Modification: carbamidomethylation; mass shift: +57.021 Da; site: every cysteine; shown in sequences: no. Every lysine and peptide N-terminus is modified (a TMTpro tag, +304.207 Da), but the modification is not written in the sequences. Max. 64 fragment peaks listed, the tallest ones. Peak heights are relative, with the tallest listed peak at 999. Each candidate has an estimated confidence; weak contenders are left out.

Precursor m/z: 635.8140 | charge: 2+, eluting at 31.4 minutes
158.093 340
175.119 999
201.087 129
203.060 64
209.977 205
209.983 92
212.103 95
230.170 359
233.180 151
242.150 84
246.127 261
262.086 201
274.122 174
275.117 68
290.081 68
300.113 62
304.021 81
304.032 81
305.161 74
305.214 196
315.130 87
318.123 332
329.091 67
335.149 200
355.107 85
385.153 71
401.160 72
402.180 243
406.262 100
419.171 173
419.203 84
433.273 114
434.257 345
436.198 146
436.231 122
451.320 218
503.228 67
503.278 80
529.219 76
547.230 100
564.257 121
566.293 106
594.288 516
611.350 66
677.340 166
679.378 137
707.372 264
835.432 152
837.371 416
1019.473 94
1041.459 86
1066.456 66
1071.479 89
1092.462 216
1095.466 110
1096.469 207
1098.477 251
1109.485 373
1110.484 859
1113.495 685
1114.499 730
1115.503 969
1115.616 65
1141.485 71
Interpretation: ECLQTCR
Estimated confidence: very strong
Lower-ranked matches: none
PTMs: only the fixed ones
Molecular formula: C44[13C]7H88N14[15N]2O17S2
Theoretical neutral mass: 1269.6130 Da
Mass error: +0.3 ppm
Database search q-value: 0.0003
Source protein: Protein AMBP (Ambp, Q64240)
Protein positions: 275-281
Residues whose order the peaks leave open: none
Annotated peaks:
  158.093 y(1)-NH3
  175.119 y(1)
  305.214 whole tag
  318.123 y(2)-NH3
  335.149 y(2)
  402.180 internal-CLQ
  406.262 a(1)
  419.171 y(3)-NH3
  434.257 b(1)
  436.198 y(3)
  503.228 internal-CLQT
  547.230 y(4)-NH3
  564.257 y(4)
  566.293 a(2)
  594.288 b(2)
  677.340 y(5)
  679.378 a(3)
  707.372 b(3)
  835.432 b(4)
  837.371 y(6)

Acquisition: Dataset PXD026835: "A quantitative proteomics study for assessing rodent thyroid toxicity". The sample was prepared from Rattus norvegicus. Sample conditions: strain: Wistar (RjHan:WI), male; material: liver; fraction: 1. Digestion enzyme: trypsin. Spectra were acquired by HCD fragmentation; the instrument was Q Exactive HF.